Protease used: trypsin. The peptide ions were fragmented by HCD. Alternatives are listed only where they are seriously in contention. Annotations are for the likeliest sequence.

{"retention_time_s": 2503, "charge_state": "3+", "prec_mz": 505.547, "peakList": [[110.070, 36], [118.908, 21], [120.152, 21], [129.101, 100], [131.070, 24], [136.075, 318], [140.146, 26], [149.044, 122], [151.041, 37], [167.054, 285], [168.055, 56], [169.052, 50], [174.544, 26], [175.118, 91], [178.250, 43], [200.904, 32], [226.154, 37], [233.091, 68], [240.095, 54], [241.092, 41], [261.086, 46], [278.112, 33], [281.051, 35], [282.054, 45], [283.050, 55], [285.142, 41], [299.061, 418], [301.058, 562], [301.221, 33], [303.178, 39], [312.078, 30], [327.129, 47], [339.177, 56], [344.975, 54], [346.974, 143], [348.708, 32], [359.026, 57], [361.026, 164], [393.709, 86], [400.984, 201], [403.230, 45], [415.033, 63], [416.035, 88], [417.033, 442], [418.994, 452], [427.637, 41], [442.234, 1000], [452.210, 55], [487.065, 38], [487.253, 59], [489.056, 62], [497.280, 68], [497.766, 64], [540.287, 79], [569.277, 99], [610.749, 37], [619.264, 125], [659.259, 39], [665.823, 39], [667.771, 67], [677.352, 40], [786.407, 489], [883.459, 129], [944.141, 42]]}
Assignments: imm(H) at 110.07; imm(Y) at 136.08; y1 at 175.12; b2-NH3 at 261.09; b2 at 278.11; y5++ at 339.18; y3 at 403.23; y7-H2O++ at 452.21; y4 at 540.29; y10-NH3++ at 610.75; y10++ at 619.26; y11-NH3++ at 667.77; y5 at 677.35
Peptide candidates: {"YNSNDEDHHLDR": 0.90}
Chemical formula: C61H87N21O25
Intensity explained: 14%
Neutral mass: 1513.619 Da